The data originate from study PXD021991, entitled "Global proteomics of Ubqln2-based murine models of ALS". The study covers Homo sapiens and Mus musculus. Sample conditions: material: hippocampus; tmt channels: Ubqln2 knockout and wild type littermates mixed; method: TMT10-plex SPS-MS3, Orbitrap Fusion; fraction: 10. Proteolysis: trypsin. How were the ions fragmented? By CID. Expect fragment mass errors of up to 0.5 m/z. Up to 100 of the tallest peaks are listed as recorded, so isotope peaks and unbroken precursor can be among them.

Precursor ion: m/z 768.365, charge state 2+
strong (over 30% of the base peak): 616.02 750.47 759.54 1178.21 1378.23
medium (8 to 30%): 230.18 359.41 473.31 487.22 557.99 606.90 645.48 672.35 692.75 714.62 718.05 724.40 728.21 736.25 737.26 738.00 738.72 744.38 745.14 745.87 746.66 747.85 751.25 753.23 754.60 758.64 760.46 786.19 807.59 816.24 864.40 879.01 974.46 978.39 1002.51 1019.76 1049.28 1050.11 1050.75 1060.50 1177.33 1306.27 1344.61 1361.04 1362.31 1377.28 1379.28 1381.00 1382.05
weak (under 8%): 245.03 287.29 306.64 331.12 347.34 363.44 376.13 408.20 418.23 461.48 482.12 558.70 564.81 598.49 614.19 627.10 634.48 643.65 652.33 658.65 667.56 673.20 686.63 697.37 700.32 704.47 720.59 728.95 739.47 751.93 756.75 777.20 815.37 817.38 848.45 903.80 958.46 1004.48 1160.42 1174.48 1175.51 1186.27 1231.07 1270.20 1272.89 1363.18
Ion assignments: {"331.12": "a1", "359.41": "b1", "487.22": "b2", "672.35": "b4", "673.20": "b4 isotope", "759.54": "precursor-18^2+", "777.20": "y7", "816.24": "b6", "817.38": "b6 isotope", "864.40": "y8", "978.39": "y9", "1002.51": "b7", "1049.28": "y10", "1050.11": "y10 isotope", "1160.42": "y11-17", "1177.33": "y11", "1344.61": "b11-17"}
What it could be: {"(+229.16)-EQANSGWGNGMR": "99%"}
Formula: C60[13C]4H99N20[15N]O21S
Monoisotopic mass: 1534.7150 Da
Explained intensity: 25%
Source protein: Partitioning defective 6 homolog alpha (Pard6a, Q9Z101)
Position in protein: 327-338
Species: Mus musculus
Precursor neutral mass: 1534.715 Da
Residues the ladder does not order: G8-R12